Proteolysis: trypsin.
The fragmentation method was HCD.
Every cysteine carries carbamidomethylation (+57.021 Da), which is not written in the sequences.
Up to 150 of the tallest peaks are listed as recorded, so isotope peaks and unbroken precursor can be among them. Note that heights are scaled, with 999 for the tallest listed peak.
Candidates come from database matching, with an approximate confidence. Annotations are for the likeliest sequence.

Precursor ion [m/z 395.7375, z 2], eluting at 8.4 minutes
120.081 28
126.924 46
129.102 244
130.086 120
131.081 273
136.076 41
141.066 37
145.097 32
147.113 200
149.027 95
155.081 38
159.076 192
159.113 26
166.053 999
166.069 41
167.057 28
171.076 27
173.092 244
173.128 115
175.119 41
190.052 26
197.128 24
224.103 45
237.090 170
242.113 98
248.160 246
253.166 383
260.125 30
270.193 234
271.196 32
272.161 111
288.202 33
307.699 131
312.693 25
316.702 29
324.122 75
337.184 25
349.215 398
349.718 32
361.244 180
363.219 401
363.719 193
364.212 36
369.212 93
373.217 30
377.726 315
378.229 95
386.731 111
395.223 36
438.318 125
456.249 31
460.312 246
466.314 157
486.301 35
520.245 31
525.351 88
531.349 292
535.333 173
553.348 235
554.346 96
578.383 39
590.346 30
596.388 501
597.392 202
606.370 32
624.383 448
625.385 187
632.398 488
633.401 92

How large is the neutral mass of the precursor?
789.460 Da = 2 × (m/z − 1.00728).

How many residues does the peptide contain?
8 amino acid residues.

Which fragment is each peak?
147.113 [y1+] | 248.160 [y2+] | 361.244 [y3+] | 460.312 [y4+] | 531.349 [y5+] | 632.398 [y6+] | 316.702 [y6++] | 159.076 [b2+] | 260.125 [b3+] | 129.102 [y1-H2O+] | 130.086 [y1-NH3+] | 307.699 [y6-H2O++] | 141.066 [b2-H2O+] | 242.113 [b3-H2O+] | 131.081 [a2+] | 386.731 [parent-H2O++] | 272.161 [int. TAV] | 633.401 [y6+ iso1]

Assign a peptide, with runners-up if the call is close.
GTTAVLTK (0.99)

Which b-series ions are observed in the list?
b2 and b3.